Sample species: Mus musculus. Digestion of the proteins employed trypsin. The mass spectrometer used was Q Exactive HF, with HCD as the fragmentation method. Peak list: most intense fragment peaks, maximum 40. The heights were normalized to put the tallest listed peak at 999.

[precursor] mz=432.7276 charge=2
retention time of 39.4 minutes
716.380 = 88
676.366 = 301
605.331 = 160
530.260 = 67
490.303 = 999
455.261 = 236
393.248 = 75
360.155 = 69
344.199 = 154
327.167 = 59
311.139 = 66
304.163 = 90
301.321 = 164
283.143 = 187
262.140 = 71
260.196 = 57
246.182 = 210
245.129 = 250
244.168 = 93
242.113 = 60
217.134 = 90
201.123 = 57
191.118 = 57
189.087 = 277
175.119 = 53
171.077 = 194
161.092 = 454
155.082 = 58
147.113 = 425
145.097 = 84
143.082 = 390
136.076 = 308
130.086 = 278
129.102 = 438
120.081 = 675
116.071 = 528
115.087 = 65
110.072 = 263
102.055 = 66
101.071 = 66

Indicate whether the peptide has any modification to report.
No, none to report.

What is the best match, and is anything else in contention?
STADPFVK
P(correct): 0.99

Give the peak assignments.
120.081 (imm(F)); 129.102 (y1-H2O); 130.086 (y1-NH3); 147.113 (y1); 161.092 (a2); 171.077 (b2-H2O); 189.087 (b2); 217.134 (internal-PF-CO); 242.113 (b3-H2O); 245.129 (internal-PF); 246.182 (y2); 344.199 (internal-PFV); 360.155 (internal-DPF); 393.248 (y3); 490.303 (y4); 605.331 (y5); 676.366 (y6)